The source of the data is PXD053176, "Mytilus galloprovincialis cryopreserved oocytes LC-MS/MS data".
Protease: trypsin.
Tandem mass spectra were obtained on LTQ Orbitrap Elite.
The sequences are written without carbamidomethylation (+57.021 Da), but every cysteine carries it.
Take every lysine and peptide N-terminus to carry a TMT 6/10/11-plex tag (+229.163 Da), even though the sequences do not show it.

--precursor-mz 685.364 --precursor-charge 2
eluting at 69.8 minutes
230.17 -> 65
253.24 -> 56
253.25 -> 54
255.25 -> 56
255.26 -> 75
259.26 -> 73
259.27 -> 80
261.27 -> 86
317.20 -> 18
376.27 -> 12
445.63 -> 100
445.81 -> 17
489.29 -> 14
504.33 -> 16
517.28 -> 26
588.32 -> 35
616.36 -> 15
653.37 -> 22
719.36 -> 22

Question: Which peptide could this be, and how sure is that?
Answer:
#1 SAEAMM(ox)QK	probable, 95%

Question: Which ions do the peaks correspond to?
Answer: [(230.17, "intact tag"), (588.32, "b4"), (517.28, "b3"), (653.37, "p-CH4SO 2+"), (719.36, "b5"), (317.20, "b1"), (504.33, "y2"), (489.29, "a3"), (376.27, "y1")]

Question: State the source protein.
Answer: Delta(3,5)-Delta(2,4)-dienoyl-CoA isomerase, mitochondrial (MGAL_10B055141, A0A8B6EPU1), residues 291 to 298.